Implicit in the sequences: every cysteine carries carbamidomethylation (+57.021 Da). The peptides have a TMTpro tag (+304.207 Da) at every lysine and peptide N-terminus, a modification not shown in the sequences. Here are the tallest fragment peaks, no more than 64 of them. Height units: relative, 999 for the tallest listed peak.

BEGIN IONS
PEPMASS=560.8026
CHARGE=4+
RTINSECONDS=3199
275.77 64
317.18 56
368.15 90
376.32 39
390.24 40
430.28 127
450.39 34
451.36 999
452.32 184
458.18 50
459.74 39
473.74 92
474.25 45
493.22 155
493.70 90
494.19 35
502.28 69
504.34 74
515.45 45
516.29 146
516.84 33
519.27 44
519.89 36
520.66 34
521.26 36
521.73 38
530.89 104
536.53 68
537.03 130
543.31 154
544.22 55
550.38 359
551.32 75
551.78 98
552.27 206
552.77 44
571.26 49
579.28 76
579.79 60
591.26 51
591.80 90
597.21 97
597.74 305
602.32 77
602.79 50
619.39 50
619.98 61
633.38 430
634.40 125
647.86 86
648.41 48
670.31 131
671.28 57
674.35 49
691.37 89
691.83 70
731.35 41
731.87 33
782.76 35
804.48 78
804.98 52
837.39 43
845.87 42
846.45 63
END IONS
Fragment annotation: 451.36 is y1 +K; 550.38 is y2 +V; 619.39 is y8^2+; 647.86 is y9^2+ +G; 691.37 is y10^2+ +S; 804.48 is y12^2+ +PE; 376.32 is b1 +A; 504.34 is b2 +Q; 633.38 is b3 +E; 430.28 is b5^2+ +PE; 493.22 is b7-18^2+; 452.32 is y1 iso1; 551.32 is y2 iso1; 634.40 is b3 iso1
Proposed sequence: AQEPESGLSEETQVK
Estimated confidence: secure
Molecular formula: C83[13C]14H160N20[15N]4O35
Calculated mass: 2239.1829 Da
Mass error: -0.7 ppm
Intensity explained: 45%
Cleavages seen: 8 of 14
Source protein: DNA-dependent protein kinase catalytic subunit (PRKDC, P78527)
Residues: 4091-4105
Species: Homo sapiens
Stretches of unproven order: P4-E5, L8-Q13

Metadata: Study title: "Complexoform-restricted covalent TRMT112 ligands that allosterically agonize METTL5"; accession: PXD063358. The sample under study is from Homo sapiens. Proteolysis was carried out with trypsin. The method of fragmentation was CID. Expect fragment mass errors of up to 0.5 m/z.